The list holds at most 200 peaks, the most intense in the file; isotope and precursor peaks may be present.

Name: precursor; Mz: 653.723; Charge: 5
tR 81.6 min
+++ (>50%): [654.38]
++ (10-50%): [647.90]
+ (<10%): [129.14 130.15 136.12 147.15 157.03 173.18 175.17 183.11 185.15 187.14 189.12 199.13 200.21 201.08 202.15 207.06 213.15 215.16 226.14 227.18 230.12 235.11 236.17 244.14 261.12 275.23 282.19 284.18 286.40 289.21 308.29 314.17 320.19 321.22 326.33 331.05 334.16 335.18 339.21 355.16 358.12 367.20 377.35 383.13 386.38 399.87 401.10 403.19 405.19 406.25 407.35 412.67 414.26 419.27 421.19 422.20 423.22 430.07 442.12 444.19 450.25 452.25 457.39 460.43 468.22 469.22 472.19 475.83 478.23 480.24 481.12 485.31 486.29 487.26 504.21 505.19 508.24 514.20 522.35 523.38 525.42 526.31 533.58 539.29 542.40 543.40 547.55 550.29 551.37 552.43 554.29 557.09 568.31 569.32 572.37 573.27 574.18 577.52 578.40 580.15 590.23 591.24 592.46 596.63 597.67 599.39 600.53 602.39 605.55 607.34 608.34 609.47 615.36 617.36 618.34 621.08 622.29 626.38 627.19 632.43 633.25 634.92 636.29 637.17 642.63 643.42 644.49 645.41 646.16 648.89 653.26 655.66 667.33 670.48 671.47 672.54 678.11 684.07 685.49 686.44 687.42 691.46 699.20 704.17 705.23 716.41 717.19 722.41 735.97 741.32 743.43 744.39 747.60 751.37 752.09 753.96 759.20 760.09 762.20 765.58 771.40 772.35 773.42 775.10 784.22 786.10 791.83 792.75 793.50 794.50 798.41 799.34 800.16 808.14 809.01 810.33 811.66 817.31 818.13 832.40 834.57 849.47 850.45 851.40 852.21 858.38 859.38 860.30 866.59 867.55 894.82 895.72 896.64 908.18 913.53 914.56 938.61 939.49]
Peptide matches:
* TQHLYQSNENSSSSSIC[+57.0215]KDNADLLSPLKK: 99%
Mods: carbamidomethylation on C17
Chemical formula: C136H222N40O51S
Calculated monoisotopic mass: 3263.5728 Da
Share of listed intensity explained: 10%
Cleavages seen: 12 of 28
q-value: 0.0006
Measured neutral mass: 3263.579 Da
Order not fixed by the main ion series: T1-Q2, Y5-Q6, N8-S15, I16-A21, D22-L23, P26-L27
Interpreted peaks: imm. Y 136.12 | y1 147.15 | a2 202.15 | b2 230.12 | y2 275.23 | a3 339.21 | b3 367.20 | b4 480.24 | b4 isotope 481.12 | y4 485.31 | y5 572.37 | y5 isotope 573.27 | y6 685.49 | y6 isotope 686.44 | b6 771.40 | y14^2 808.14 | b7 858.38 | y8 913.53

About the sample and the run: Proteolysis: trypsin. Precursor fragmentation: HCD. Fragment m/z values are accurate only to about 0.5.